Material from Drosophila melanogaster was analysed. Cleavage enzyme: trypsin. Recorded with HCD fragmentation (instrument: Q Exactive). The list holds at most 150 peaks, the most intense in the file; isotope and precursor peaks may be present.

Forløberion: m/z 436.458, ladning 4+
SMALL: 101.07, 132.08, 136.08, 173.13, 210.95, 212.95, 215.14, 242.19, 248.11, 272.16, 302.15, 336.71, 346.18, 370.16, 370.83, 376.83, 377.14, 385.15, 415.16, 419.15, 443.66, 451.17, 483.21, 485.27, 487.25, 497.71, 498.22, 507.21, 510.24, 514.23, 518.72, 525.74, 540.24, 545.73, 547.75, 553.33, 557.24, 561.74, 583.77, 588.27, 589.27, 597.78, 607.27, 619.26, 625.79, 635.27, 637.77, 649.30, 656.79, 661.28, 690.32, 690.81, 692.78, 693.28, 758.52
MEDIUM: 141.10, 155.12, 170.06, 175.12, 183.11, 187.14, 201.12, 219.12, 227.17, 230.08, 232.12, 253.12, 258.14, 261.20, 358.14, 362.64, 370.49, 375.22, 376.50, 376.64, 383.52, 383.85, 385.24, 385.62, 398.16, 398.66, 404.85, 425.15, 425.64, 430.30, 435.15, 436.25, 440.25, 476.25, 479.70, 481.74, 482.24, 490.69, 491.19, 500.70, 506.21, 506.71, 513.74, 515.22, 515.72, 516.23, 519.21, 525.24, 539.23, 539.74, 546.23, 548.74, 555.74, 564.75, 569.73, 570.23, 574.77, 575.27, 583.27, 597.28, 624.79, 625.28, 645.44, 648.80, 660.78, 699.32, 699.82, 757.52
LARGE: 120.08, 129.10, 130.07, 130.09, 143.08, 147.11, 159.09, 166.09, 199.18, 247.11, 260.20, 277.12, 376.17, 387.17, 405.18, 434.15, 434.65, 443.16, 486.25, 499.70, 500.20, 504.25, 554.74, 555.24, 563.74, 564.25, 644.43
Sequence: VM(+15.99)VTGLPASGSWQDLK plus a calcium ion in place of two protons (+37.947 Da), site not determined
Confidence: very likely, 90%
Close rivals: none close
Source protein: LD40489p (SF2, Q9V3W7); Residues: 117-132; Neutral mass: 1741.803 Da
Matched peaks:
| m/z | ion |
|---|---|
| 147.11 | y1 |
| 260.20 | y2 |
| 563.74 | y10²⁺ |
| 129.10 | y1-H2O |
| 130.09 | y1-NH3 |
| 247.11 | b2 |
| 564.25 | y10²⁺ M+1 |
| 159.09 | imm. W |
| 504.25 | b5 |
| 554.74 | y10-H2O²⁺ |
| 405.18 | int(M(+15.99)VTG) |
| 555.24 | y10-H2O²⁺ M+1 |
| 515.22 | y9²⁺ |
| 440.25 | b5-CH4SO |
| 258.14 | int(VTG) |
| 183.11 | b2-CH4SO |
| 699.32 | y13²⁺ |
| 699.82 | y13²⁺ M+1 |
| 555.74 | y10-H2O²⁺ M+2 |
| 219.12 | a2 |
| 515.72 | y9²⁺ M+1 |
| 564.75 | y10²⁺ M+2 |
| 648.80 | y12²⁺ |
| 506.21 | y9-H2O²⁺ |
| 476.25 | a5 |
| 479.70 | y8²⁺ |
| 261.20 | y2 M+1 |
| 101.07 | imm. Q |
| 690.81 | y13-NH3²⁺ |
| 272.16 | int(TGL) |
| 649.30 | y12²⁺ M+1 |
| 242.19 | y2-H2O |
| 346.18 | b3 |
| 690.32 | y13-H2O²⁺ |
| 248.11 | b2 M+1 |
| 553.33 | b6-CH4SO |